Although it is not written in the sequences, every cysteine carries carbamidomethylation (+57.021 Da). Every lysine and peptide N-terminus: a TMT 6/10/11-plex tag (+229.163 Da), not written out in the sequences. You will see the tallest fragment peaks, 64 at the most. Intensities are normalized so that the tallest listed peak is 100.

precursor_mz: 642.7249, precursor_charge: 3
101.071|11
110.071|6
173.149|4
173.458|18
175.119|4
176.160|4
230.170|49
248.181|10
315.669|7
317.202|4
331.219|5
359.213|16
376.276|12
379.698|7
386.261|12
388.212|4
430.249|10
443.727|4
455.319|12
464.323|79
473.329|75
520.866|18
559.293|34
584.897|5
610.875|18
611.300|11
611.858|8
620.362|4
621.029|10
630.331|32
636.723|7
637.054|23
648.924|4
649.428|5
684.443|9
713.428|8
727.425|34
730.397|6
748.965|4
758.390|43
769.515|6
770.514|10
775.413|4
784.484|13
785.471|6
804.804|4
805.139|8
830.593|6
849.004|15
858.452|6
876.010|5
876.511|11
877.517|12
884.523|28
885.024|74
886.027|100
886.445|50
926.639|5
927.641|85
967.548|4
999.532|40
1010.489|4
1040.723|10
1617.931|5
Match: EAEAQQLPKPK (99%)
Elemental formula: C78[13C]12H151N18[15N]3O24
Theoretical neutral mass: 1925.1554 Da
Precursor mass error: -1.3 ppm
Bonds covered: 10 of 10
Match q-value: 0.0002
Order not shown by the fragments: none
Marked peaks: {"376.276": "y1", "473.329": "y2", "830.593": "y3", "927.641": "y4", "464.323": "y4++", "1040.723": "y5", "520.866": "y5++", "584.897": "y6++", "648.924": "y7++", "684.443": "y8++", "748.965": "y9++", "784.484": "y10++", "359.213": "b1", "430.249": "b2", "559.293": "b3", "630.331": "b4", "758.390": "b5", "886.445": "b6", "999.532": "b7", "727.425": "b9++", "455.319": "y2-H2O", "331.219": "a1", "730.397": "a5", "858.452": "a6", "636.723": "prec-H2O+++", "637.054": "prec-NH3+++", "101.071": "immonium Q", "230.170": "intact tag", "649.428": "y7++ M+1"}

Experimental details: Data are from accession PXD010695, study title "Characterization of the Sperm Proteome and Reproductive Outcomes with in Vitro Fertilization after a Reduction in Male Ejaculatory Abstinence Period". The sample is from Homo sapiens. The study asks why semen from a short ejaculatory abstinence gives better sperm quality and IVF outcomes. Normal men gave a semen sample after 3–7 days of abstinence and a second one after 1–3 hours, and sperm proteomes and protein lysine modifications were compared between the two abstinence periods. Sample conditions: material: sperm from semen; clinical group: normal. Digestion: trypsin. Data were collected with HCD fragmentation on Orbitrap Fusion.